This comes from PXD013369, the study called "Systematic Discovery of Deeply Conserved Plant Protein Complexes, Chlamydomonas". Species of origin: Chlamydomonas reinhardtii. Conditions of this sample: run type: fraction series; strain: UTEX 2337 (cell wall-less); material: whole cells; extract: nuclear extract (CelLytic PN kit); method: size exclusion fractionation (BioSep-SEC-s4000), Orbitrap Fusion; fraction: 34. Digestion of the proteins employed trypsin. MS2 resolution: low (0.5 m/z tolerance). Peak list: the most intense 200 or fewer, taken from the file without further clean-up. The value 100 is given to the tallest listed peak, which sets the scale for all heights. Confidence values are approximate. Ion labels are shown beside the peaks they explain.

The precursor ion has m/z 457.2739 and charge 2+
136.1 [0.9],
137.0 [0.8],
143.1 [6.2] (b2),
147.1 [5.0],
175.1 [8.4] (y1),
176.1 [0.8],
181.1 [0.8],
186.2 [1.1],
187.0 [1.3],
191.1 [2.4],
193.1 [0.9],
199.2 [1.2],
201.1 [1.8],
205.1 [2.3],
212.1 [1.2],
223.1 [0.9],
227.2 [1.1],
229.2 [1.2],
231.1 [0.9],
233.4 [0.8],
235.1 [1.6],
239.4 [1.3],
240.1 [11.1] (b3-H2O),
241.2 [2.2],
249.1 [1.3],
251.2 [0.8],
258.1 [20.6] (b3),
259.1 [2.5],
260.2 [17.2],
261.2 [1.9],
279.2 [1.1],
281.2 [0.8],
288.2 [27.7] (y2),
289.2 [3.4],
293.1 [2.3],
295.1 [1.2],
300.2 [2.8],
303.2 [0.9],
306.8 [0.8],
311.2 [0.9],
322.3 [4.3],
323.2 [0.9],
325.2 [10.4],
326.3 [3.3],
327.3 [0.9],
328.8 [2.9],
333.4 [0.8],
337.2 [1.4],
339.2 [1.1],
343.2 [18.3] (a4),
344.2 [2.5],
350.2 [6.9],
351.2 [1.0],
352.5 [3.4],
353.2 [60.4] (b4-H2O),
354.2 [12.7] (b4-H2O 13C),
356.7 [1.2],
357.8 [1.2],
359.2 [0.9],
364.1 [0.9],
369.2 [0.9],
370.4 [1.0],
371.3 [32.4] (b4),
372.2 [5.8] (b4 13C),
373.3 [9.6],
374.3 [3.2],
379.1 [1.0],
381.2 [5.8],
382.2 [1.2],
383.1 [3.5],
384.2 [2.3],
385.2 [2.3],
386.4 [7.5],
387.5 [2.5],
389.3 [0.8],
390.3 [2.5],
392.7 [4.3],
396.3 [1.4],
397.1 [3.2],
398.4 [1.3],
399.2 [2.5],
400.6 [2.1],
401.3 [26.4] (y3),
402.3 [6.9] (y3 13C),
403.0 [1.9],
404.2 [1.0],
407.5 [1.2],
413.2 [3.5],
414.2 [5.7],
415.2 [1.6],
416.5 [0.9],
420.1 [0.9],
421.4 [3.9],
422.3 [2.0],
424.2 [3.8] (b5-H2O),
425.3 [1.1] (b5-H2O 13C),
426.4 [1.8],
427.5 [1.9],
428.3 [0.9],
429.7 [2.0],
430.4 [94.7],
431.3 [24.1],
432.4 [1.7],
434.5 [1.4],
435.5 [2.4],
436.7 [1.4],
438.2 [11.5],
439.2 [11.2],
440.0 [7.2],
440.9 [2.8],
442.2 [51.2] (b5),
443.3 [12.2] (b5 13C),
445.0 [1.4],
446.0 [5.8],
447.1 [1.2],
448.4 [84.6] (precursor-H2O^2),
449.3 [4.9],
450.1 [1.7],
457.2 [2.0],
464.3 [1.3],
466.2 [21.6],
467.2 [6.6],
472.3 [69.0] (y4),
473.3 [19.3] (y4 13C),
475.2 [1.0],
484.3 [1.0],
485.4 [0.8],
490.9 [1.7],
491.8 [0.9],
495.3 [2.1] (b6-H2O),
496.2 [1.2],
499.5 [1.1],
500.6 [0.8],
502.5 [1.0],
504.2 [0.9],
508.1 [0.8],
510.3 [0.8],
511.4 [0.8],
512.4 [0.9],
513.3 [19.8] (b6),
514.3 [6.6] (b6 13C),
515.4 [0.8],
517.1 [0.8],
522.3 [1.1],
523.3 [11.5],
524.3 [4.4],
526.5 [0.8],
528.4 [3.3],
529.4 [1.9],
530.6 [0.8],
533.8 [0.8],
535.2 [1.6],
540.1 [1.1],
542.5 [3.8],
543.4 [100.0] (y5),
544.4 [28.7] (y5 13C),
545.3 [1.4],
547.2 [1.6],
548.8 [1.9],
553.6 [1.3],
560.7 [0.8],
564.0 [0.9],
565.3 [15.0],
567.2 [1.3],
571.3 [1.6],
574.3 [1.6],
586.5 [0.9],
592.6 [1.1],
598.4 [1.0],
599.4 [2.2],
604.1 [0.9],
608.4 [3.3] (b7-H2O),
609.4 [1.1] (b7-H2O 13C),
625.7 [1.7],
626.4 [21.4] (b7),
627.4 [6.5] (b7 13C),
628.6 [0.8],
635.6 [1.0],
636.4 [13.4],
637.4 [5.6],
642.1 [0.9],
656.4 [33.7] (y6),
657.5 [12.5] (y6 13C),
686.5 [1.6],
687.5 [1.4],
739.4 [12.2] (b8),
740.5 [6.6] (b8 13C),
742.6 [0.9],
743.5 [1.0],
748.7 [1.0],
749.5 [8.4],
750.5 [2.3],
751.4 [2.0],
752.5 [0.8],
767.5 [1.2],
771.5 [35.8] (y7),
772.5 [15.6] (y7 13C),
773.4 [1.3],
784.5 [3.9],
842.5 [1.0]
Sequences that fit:
1. AADLAALLR	very high, 99%
Mods: none
Formula: C40H72N12O12
Precursor mass error: -6.6 ppm
Matched intensity: 59%
Bond coverage: 7 of 8
Organism: Chlamydomonas reinhardtii